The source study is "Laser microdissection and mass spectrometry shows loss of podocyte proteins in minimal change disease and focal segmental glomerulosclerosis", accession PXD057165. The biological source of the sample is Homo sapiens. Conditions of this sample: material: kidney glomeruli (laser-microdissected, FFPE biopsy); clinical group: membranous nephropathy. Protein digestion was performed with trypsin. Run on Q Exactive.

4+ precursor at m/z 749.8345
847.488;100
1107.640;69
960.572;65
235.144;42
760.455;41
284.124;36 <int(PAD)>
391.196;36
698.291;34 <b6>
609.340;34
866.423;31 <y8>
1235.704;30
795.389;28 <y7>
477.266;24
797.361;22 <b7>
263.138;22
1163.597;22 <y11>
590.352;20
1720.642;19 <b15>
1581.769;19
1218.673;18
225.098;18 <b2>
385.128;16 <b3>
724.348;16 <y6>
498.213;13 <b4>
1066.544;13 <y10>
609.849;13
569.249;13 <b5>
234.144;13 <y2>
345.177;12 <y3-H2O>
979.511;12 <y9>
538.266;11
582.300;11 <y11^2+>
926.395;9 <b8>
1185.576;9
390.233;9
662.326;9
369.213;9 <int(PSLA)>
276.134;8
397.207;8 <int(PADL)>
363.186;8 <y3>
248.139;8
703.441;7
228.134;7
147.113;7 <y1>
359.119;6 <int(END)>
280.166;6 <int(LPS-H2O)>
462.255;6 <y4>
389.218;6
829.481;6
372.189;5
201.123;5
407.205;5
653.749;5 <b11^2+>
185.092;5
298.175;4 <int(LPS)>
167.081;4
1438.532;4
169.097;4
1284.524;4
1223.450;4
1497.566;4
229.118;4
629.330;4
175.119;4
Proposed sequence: SHC[Carbamidomethyl]IAEVENDEMPADLPSLAADFVESK + a sodium ion in place of a proton (+21.982 Da) (site open) - 0.90
From protein: Albumin (ALB, P02768)